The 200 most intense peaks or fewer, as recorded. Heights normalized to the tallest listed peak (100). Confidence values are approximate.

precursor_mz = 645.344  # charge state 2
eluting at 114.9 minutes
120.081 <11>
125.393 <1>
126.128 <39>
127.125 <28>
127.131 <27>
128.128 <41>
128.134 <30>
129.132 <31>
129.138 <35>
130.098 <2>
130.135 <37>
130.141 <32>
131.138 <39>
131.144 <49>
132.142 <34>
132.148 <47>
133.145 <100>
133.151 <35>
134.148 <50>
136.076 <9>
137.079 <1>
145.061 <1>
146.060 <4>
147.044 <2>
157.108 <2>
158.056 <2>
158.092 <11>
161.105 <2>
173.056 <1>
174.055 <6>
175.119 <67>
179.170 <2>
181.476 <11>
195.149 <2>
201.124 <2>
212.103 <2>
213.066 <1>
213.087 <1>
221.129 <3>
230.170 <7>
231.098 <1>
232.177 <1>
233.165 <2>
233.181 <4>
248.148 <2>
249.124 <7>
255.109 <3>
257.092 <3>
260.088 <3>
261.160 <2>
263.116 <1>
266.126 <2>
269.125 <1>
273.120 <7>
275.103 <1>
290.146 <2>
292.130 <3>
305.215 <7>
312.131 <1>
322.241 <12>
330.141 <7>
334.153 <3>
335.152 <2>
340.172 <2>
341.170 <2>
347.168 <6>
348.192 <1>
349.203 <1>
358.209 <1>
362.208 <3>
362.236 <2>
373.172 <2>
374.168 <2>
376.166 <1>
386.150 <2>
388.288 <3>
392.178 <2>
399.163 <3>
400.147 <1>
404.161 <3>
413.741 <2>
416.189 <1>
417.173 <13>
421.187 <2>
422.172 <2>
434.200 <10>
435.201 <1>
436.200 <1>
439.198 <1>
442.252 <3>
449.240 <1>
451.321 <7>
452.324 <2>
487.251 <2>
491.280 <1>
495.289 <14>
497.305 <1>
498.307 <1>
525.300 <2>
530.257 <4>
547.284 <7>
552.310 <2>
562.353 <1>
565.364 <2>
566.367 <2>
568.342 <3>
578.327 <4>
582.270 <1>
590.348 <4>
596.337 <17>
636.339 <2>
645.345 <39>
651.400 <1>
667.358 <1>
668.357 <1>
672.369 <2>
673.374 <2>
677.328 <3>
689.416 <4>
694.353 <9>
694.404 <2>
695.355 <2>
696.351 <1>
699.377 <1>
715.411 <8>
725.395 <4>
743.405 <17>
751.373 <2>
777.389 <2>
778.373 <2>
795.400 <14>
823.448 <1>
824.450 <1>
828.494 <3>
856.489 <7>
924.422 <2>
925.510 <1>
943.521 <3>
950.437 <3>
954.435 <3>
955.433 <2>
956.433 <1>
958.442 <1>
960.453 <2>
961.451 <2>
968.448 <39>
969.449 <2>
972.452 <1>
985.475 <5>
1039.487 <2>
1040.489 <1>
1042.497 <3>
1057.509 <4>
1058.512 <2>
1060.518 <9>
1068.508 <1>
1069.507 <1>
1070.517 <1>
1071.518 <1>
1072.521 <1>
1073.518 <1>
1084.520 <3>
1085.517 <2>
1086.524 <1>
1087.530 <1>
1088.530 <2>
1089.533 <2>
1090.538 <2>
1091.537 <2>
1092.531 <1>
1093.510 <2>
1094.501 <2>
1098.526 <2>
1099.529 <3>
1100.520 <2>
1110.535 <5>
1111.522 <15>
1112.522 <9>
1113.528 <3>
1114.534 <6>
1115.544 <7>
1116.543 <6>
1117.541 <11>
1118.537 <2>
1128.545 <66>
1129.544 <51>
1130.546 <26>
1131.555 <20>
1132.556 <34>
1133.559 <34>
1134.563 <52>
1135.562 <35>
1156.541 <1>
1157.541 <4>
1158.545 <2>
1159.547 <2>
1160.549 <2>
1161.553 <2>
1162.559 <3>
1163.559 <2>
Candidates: {"(tmtpro)-W(kyn)TFLSGDR": "90%"}
PTMs: a TMTpro tag on the N-terminus and oxidation to kynurenine on W1 | Monoisotopic mass: 1288.6736 Da | Protein: Brevican core protein (Bcan, Q61361) | Residues: 78-85 | Neutral mass: 1288.673 Da | Order not shown by the fragments: none
Assigned peaks: 120.081 (Imm-F); 126.128 (reporter); 127.125 (reporter); 127.131 (reporter); 128.128 (reporter); 128.134 (reporter); 129.132 (reporter); 129.138 (reporter); 130.135 (reporter); 130.141 (reporter); 131.138 (reporter); 131.144 (reporter); 132.142 (reporter); 132.148 (reporter); 133.145 (reporter); 133.151 (reporter); 134.148 (reporter); 157.108 (y_1-H2O); 158.092 (y_1-NH3); 175.119 (y_1); 260.088 (SGD internal); 273.120 (y_2-NH3); 290.146 (y_2); 305.215 (tag ion); 330.141 (y_3-NH3); 347.168 (y_3); 348.192 (FLS internal); 362.208 (TFL internal); 373.172 (LSGD internal); 416.189 (y_4-H2O); 417.173 (y_4-NH3); 434.200 (y_4); 435.201 (y_4 M+1); 449.240 (TFLS internal); 495.289 (b_1); 530.257 (y_5-NH3); 547.284 (y_5); 568.342 (a_2); 578.327 (b_2-H2O); 596.337 (b_2); 636.339 (precursor-H2O++); 645.345 (precursor++); 677.328 (y_6-NH3); 694.353 (y_6); 695.355 (y_6 M+1); 715.411 (a_3); 725.395 (b_3-H2O); 743.405 (b_3); 777.389 (y_7-H2O); 778.373 (y_7-NH3); 795.400 (y_7); 828.494 (a_4); 856.489 (b_4); 925.510 (b_5-H2O); 943.521 (b_5)

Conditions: Organisms in this study: Homo sapiens and Mus musculus. Recorded for this sample: run type: fraction series; material: hippocampus; tmt channels: wild type and Crbn knockout mice (4 each); fraction: 4. Cleaved with trypsin. The measurements used Orbitrap Eclipse as the mass spectrometer and HCD for fragmentation.